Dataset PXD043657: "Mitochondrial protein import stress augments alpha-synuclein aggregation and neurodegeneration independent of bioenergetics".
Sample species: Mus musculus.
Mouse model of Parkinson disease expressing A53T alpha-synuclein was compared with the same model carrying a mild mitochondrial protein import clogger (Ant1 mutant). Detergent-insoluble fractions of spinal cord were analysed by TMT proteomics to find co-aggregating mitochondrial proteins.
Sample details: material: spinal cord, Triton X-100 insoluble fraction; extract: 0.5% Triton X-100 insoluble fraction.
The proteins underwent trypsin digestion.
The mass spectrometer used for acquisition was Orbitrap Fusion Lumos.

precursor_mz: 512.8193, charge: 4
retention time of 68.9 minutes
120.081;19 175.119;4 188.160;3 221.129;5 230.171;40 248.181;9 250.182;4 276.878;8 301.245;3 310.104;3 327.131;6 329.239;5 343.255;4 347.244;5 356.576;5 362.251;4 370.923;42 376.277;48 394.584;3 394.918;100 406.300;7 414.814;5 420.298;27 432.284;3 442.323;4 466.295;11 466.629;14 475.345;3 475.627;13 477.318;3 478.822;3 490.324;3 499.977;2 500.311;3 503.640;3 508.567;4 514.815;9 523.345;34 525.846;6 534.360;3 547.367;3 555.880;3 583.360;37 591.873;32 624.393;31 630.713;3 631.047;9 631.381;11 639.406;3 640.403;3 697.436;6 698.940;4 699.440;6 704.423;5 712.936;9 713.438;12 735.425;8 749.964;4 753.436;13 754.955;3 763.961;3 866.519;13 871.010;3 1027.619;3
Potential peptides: {"(tmt)-IRK(tmt)PNDIETFK(tmt)": "99%"}
PTMs: a TMT 6/10/11-plex tag on the N-terminus, a TMT 6/10/11-plex tag on K3 and a TMT 6/10/11-plex tag on K11; Chemical formula: C85[13C]12H161N20[15N]3O24; Calculated mass: 2047.2398 Da; Explained intensity: 68%; Bond coverage: 8 of 10; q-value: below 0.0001; Protein: Leucine-rich glioma-inactivated protein 1 (Lgi1, Q9JIA1); Location: 329-339; Taxon: Mus musculus; Stretches of unproven order: K3-N5
Assignments:
m/z 376.277: y1 +K(tmt)
m/z 523.345: y2 +F
m/z 624.393: y3 +T
m/z 753.436: y4 +E
m/z 866.519: y5 +I
m/z 343.255: b1 +(tmt)-I
m/z 250.182: b2(2+) +R
m/z 534.360: b5(2+) +K(tmt)PN
m/z 356.576: b5(3+)
m/z 591.873: b6(2+) +D
m/z 394.918: b6(3+)
m/z 712.936: b8(2+) +IE
m/z 475.627: b8(3+)
m/z 735.425: y4-H2O
m/z 420.298: b3-NH3(2+)
m/z 525.846: b5-NH3(2+)
m/z 583.360: b6-NH3(2+)
m/z 639.406: b7-H2O(2+)
m/z 704.423: b8-NH3(2+)
m/z 508.567: precursor-NH3(4+)
m/z 327.131: int PND
m/z 120.081: imm. F
m/z 230.171: tag ion
m/z 713.438: b8(2+) isotope